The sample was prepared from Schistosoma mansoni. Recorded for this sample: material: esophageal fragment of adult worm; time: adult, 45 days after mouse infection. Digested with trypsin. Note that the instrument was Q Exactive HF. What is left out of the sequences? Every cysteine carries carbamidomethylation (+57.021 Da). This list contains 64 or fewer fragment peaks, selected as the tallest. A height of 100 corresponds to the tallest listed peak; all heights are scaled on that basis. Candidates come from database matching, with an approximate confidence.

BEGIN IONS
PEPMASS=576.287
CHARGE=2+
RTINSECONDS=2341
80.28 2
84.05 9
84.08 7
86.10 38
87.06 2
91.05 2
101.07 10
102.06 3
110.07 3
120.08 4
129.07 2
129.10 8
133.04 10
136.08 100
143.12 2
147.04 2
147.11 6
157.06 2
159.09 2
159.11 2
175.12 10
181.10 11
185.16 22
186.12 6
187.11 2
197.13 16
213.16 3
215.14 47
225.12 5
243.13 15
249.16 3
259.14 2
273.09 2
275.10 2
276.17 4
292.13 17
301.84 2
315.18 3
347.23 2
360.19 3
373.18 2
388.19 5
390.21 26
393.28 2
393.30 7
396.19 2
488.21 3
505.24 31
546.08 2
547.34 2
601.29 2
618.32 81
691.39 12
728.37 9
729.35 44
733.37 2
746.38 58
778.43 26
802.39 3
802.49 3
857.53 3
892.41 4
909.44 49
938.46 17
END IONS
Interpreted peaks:
ion	m/z
y1 +R	175.12
y2 +T	276.17
y3 +N	390.21
y4 +D	505.24
y5 +L	618.32
y6 +Q	746.38
y7 +Y	909.44
b2 +EL	243.13
y2-17	259.14
y3-17	373.18
y4-17	488.21
y5-17	601.29
y6-18	728.37
y6-17	729.35
y7-17	892.41
b2-18	225.12
b3-18	388.19
a1	102.06
a2	215.14
internal YQ	292.13
E-18 immonium	84.05
L/I immonium	86.10
N immonium	87.06
Q immonium	101.07
Y immonium	136.08
Proposed peptides:
1) ELYQLDNTR	99%
Modified residues: none; Chemical formula: C49H78N14O18; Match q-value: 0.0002; Organism: Schistosoma mansoni; Order not shown by the fragments: E1-L2
Likely co-fragmented peptide: VLCSGSSLSLK [z=2] - y1 147.11, b2 213.16, y3 347.23, y5 547.34, y7 691.39, y8 778.43, y9 938.46